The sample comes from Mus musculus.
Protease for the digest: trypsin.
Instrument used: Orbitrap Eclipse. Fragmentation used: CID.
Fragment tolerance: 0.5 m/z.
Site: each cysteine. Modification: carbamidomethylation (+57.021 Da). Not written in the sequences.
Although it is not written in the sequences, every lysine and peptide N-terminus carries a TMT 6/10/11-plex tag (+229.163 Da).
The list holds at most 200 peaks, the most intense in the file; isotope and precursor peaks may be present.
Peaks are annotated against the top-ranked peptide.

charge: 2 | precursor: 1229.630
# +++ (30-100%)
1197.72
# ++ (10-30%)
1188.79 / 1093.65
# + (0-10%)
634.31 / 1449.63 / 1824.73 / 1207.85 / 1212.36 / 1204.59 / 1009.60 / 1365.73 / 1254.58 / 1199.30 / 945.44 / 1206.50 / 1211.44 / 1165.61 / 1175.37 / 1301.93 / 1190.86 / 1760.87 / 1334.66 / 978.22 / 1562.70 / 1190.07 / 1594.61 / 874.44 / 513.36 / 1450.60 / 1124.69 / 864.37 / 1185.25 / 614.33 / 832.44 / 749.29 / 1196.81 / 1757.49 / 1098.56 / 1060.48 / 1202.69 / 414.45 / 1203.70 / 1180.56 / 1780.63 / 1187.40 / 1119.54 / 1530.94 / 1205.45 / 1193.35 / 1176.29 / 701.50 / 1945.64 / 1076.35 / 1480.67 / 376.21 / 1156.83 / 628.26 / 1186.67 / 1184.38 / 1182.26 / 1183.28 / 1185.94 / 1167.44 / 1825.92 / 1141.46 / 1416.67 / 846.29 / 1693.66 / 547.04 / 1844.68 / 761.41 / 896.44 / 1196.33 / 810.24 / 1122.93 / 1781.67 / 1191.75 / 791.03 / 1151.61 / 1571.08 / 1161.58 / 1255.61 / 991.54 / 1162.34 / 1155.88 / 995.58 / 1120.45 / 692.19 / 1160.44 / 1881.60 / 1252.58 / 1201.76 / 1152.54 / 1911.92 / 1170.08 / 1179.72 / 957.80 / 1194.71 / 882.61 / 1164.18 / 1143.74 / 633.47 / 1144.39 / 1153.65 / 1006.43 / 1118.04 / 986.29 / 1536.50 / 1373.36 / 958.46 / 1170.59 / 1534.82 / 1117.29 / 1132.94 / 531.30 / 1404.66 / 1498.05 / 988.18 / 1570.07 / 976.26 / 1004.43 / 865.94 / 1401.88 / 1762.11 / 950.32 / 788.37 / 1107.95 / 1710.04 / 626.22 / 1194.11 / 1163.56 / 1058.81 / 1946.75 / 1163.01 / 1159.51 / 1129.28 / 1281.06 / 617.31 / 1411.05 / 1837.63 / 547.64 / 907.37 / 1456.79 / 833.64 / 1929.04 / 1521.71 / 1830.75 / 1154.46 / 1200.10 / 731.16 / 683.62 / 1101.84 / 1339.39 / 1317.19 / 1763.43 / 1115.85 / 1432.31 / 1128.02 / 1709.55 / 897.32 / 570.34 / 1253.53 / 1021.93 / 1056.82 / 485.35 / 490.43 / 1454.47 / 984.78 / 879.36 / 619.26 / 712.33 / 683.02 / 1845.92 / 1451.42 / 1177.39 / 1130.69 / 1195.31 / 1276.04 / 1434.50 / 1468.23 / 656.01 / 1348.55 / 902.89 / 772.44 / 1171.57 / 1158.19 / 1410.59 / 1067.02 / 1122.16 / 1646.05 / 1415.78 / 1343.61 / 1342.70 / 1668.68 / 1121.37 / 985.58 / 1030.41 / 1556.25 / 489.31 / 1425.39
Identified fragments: 634.31: y4, 1009.60: y7, 1365.73: y10, 1594.61: y12, 513.36: b3, 978.22: b7, 1093.65: b8, 1206.50: b9, 1334.66: b10, 1449.63: b11, 1562.70: b12, 1824.73: b14, 1188.79: b9-H2O, 1450.60: b11+i, 1825.92: b14+i
Peptide: LAVTSYNDIQDLM[Oxidation]DSGNK
Estimated probability: 99%
PTMs: oxidation on M13
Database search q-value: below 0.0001
From protein: Kinesin-like protein KIF1A (Kif1a, P33173)
Position in protein: 184-201
Observed mass: 2457.245 Da
Order taken from the database: L1-V3, T4-Y6, M13-D14, S15-K18